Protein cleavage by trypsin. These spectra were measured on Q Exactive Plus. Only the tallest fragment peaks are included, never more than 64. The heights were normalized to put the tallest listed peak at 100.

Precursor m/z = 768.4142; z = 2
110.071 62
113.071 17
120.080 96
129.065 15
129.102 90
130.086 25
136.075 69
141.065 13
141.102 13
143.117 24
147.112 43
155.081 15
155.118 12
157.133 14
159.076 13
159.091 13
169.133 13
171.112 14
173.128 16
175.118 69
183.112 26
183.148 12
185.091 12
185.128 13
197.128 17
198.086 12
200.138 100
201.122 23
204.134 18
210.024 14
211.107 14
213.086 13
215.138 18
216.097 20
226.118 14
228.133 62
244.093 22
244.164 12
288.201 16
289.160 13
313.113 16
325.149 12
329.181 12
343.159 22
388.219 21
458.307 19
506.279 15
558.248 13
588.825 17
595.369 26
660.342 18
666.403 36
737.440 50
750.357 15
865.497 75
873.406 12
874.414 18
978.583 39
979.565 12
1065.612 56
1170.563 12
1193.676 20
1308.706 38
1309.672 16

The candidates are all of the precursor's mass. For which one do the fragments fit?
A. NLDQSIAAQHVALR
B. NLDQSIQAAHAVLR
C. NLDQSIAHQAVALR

B, that is, NLDQSIQAAHAVLR. The matched b and y ions number 12 for A, 14 for B and 11 for C.

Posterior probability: 90%
Fragment annotation:
200.138 a2+
865.497 y8+
175.118 y1+
110.071 imm H
228.133 b2+
1065.612 y10+
737.440 y7+
978.583 y9+
1308.706 y12+
666.403 y6+
183.112 int SI-H2O
595.369 y5+
143.117 int AV-CO
201.122 int SI
244.093 int DQ
343.159 b3+
1193.676 y11+
216.097 int QS
458.307 y4+
588.825 y11-NH3++
288.201 y2+
173.128 int SI-CO
211.107 b2-NH3+
171.112 int AV
558.248 b5+
325.149 b3-H2O+
329.181 int QSI
198.086 int QS-H2O